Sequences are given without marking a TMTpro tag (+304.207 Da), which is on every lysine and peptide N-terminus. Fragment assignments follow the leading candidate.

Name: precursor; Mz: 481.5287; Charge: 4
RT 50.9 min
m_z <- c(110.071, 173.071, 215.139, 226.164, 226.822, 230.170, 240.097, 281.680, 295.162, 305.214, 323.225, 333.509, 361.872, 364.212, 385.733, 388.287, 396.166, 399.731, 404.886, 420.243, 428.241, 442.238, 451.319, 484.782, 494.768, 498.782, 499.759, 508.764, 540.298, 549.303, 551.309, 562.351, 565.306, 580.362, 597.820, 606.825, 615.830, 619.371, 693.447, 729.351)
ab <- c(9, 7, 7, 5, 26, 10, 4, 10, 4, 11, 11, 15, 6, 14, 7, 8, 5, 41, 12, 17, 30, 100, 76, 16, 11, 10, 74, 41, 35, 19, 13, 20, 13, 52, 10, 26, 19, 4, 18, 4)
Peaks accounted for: 451.319 [y1 +K], 226.164 [y1++], 580.362 [y2 +E], 693.447 [y3 +L], 364.212 [b3++ +RHE], 399.731 [b4++ +A], 508.764 [b5++ +W(diox)], 565.306 [b6++ +I], 615.830 [b7++ +T], 562.351 [y2-H2O], 281.680 [y2-H2O++], 499.759 [b5-H2O++], 606.825 [b7-H2O++], 215.139 [IT internal], 110.071 [imm(H)], 305.214 [cleaved tag]
Match: RHEAW(diox)ITLEK
Assignment confidence: probable, 90%
PTMs: dioxidation on W5 | Elemental formula: C74[13C]14H141N19[15N]4O24 | Bonds covered: 7 of 9 | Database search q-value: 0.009 | Neutral mass: 1922.086 Da

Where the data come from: Proteins were subjected to digestion with trypsin. The measurements were made on Orbitrap Fusion Lumos.